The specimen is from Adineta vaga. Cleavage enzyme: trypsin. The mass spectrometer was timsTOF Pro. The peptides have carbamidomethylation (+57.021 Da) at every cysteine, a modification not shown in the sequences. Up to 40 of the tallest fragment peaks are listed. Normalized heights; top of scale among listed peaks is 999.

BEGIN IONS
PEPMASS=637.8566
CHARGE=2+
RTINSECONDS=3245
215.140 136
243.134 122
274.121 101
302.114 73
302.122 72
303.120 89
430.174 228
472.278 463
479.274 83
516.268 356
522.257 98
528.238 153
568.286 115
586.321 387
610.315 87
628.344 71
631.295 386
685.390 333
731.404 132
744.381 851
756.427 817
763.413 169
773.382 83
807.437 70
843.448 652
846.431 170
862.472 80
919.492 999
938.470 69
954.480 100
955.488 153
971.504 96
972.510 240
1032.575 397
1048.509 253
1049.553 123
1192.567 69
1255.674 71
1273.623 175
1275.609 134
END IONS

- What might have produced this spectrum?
  #1 ELIYAVNPDIK, 99%

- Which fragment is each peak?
  y8 = 919.492, y7 = 756.427, y4 = 472.278, y9 = 1032.575, y5 = 586.321, y6 = 685.390, a2 = 215.140, b2 = 243.134

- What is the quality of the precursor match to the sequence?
  Taking 637.8532 as the calculated m/z, the error equals +5.4 ppm.